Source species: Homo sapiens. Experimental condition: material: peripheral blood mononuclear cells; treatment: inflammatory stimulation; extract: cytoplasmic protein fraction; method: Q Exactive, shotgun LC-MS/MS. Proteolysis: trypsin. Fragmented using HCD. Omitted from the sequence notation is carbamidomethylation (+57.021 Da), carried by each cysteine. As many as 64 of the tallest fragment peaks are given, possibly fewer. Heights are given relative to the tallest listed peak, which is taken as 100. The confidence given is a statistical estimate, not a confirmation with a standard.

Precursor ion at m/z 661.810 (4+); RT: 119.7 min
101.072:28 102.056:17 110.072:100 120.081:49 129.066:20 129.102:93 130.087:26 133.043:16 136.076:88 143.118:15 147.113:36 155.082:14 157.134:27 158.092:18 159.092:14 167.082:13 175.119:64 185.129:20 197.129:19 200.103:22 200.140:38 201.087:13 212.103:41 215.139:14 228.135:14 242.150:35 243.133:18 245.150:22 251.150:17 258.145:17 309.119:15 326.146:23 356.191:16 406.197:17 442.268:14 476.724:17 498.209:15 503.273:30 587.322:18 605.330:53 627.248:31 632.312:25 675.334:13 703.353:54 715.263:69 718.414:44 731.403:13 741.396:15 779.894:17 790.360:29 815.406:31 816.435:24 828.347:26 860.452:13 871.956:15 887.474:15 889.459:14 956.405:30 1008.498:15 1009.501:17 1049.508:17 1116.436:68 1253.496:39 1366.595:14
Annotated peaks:
175.119 → y1 +R
498.209 → y3 +CY
715.263 → y5 +GC
828.347 → y6 +I
956.405 → y7 +Q
1116.436 → y8 +C
1253.496 → y9 +H
627.248 → y9^2
1366.595 → y10 +L
200.140 → b2 +KA
442.268 → b4 +LE
605.330 → b5 +Y
718.414 → b6 +I
158.092 → y1-17
587.322 → b5-18
157.134 → int. AL-28
185.129 → int. AL
212.103 → int. PN
215.139 → int. LE-28
242.150 → int. QI
243.133 → int. LE
251.150 → int. LH
406.197 → int. LEY
101.072 → Q immonium
102.056 → E immonium
110.072 → H immonium
133.043 → C(cam) immonium
136.076 → Y immonium
Best candidate: KALEYIPNN[Deamidated]AYLHCQIGCCYR [0.35]; alternatively KALEYIPN[Deamidated]NAYLHCQIGCCYR [0.35]; alternatively KALEYIPNNAYLHCQIGCCYR picked at isotope +1 [0.30]
From protein: Interferon-induced protein with tetratricopeptide repeats 2 (IFIT2, P09913); Location: 272-292; Taxon: Homo sapiens; Measured neutral mass: 2643.211 Da